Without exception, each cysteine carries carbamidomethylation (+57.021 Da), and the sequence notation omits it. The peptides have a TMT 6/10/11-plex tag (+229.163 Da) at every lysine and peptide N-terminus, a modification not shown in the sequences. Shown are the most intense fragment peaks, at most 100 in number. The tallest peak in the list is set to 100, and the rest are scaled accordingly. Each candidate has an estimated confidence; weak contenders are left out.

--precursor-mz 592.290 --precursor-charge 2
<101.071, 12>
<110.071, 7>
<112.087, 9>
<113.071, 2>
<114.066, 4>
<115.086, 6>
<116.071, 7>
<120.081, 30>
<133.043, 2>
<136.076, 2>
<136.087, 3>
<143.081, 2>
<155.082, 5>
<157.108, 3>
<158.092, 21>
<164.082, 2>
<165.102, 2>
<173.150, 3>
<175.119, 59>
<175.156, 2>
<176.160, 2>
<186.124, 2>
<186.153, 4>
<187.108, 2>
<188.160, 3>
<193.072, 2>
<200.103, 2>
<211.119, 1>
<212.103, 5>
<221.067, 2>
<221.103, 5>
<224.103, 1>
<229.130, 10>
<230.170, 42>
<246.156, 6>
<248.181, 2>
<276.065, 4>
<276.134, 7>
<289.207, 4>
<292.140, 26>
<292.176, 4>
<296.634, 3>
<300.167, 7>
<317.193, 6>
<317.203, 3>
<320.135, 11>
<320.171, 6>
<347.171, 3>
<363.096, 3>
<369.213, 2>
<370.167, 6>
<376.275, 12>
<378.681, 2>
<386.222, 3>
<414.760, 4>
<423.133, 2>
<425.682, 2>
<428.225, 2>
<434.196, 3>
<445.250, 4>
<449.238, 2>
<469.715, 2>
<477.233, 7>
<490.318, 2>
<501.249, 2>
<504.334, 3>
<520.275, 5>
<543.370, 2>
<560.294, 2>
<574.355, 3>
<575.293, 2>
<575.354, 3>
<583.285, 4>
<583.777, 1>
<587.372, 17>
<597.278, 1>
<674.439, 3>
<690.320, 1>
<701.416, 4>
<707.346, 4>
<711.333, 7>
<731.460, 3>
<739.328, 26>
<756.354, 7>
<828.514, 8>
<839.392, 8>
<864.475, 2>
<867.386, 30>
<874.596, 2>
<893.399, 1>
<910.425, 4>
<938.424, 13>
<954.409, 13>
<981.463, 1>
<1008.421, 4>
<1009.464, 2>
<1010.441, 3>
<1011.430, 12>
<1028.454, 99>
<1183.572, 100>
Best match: SCDFQAAR
Certainty: almost certain, 98%
Modified residues: only the fixed ones
Elemental formula: C46[13C]4H79N14[15N]O16S
Monoisotopic mass: 1182.5654 Da
Matched intensity: 54%
Bonds covered: 6 of 7
Species: Homo sapiens
Fragment assignments: 101.071 immonium Q | 112.087 immonium R-NH3 | 120.081 immonium F | 133.043 immonium C(cam) | 157.108 y1-H2O | 158.092 y1-NH3 | 175.119 y1 | 229.130 y2-NH3 | 230.170 cleaved tag | 246.156 y2 | 289.207 a1 | 300.167 y3-NH3 | 317.193 y3 | 317.203 b1 | 347.171 internal-FQA | 423.133 internal-CDF | 425.682 y7-NH3 2+ | 428.225 y4-NH3 | 434.196 y7 2+ | 445.250 y4 | 449.238 a2 | 477.233 b2 | 575.293 y5-NH3 | 583.285 prec-H2O 2+ | 583.777 prec-NH3 2+ | 690.320 y6-NH3 | 707.346 y6 | 711.333 a4 | 739.328 b4 | 839.392 a5 | 867.386 b5 | 910.425 a6 | 938.424 b6 | 981.463 a7 | 1009.464 b7 | 1183.572 prec

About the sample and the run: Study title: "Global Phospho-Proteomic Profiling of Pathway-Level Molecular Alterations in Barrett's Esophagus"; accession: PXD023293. The analysed material came from Homo sapiens. The sample: material: esophageal biopsy; multiplexed: Barrett's esophagus, paired adjacent normal and non-Barrett's control biopsies. The digesting enzyme was trypsin. The instrument was Q Exactive HF-X. These are deconvoluted peaks, so an ion of higher charge, the precursor included, can appear at its 1+ m/z.